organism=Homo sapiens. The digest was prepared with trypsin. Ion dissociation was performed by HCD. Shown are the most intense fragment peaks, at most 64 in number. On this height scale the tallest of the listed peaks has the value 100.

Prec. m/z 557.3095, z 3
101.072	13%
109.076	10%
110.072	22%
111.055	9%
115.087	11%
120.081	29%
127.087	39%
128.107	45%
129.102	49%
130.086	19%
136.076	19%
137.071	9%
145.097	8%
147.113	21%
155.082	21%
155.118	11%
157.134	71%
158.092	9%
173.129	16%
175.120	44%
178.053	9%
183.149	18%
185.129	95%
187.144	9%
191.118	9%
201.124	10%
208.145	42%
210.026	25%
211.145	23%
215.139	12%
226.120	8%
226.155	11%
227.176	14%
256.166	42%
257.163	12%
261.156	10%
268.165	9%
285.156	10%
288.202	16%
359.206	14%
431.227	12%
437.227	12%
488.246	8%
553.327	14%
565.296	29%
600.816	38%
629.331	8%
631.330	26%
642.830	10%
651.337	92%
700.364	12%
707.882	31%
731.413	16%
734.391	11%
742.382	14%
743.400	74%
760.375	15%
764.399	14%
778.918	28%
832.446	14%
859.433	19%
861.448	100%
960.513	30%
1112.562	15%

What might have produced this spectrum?
LAALTAGGRVEWAQAR (confidence 99%)

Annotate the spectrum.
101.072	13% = immonium Q
109.076	10% = none
110.072	22% = none
111.055	9% = none
115.087	11% = none
120.081	29% = none
127.087	39% = none
128.107	45% = none
129.102	49% = none
130.086	19% = none
136.076	19% = none
137.071	9% = none
145.097	8% = none
147.113	21% = none
155.082	21% = none
155.118	11% = none
157.134	71% = a2+
158.092	9% = y1-NH3+
173.129	16% = none
175.120	44% = y1+
178.053	9% = none
183.149	18% = none
185.129	95% = b2+
187.144	9% = int LT-CO
191.118	9% = none
201.124	10% = none
208.145	42% = none
210.026	25% = none
211.145	23% = none
215.139	12% = int LT
226.120	8% = none
226.155	11% = none
227.176	14% = none
256.166	42% = b3+
257.163	12% = none
261.156	10% = none
268.165	9% = none
285.156	10% = none
288.202	16% = none
359.206	14% = none
431.227	12% = none
437.227	12% = none
488.246	8% = none
553.327	14% = none
565.296	29% = y10++
600.816	38% = y11++
629.331	8% = none
631.330	26% = y5+
642.830	10% = y12-NH3++
651.337	92% = y12++
700.364	12% = none
707.882	31% = y13++
731.413	16% = none
734.391	11% = y14-H2O++
742.382	14% = none
743.400	74% = y14++
760.375	15% = y6+
764.399	14% = none
778.918	28% = y15++
832.446	14% = none
859.433	19% = none
861.448	100% = none
960.513	30% = none
1112.562	15% = y10-NH3+